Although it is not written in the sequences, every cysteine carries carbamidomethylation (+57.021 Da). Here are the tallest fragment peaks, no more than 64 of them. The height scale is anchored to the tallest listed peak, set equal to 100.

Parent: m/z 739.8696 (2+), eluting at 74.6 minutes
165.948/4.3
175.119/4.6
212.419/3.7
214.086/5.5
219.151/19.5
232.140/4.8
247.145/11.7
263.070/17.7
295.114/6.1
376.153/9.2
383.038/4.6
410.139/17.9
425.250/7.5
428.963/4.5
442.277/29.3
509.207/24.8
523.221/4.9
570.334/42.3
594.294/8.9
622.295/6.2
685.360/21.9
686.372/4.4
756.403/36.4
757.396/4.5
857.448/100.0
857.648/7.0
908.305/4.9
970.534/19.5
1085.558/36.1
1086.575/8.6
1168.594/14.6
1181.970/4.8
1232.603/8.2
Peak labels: 175.119 -> y1 +R | 232.140 -> y2 +G | 442.277 -> y4 +PI | 570.334 -> y6 +GA | 685.360 -> y7 +D | 756.403 -> y8 +A | 857.448 -> y9 +T | 970.534 -> y10 +I | 1085.558 -> y11 +D | 1232.603 -> y12 +M[Oxidation] | 247.145 -> b2 +VF | 509.207 -> b4 +M[Oxidation]D | 622.295 -> b5 +I | 425.250 -> y4-NH3 | 1168.594 -> y12-CH4SO | 219.151 -> a2 | 594.294 -> a5 | 263.070 -> internal M[Oxidation]D | 376.153 -> internal M[Oxidation]DI | 410.139 -> internal FM[Oxidation]D | 523.221 -> internal FM[Oxidation]DI
Best match: VFM[Oxidation]DITADGAPIGR (99%)
Modified residues: oxidation on M3; Monoisotopic mass: 1477.7235 Da; Precursor mass error: +0.8 ppm; Protein: Peptidyl-prolyl cis-trans isomerase (BV898_03090, A0A1W0X6U9); Residues: 126-139; Precursor neutral mass: 1477.725 Da; Residues the ladder does not order: V1-F2, G9-A10, P11-I12

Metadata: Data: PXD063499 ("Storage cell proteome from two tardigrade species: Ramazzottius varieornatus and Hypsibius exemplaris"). Organisms in this study: Ramazzottius varieornatus and Hypsibius exemplaris. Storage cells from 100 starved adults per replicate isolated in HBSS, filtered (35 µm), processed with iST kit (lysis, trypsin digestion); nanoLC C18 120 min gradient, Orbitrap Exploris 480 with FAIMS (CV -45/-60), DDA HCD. Recorded for this sample: material: storage cells; treatment: starved 48 h. The digest was prepared with trypsin. Run on Orbitrap Exploris 480, fragmented with HCD.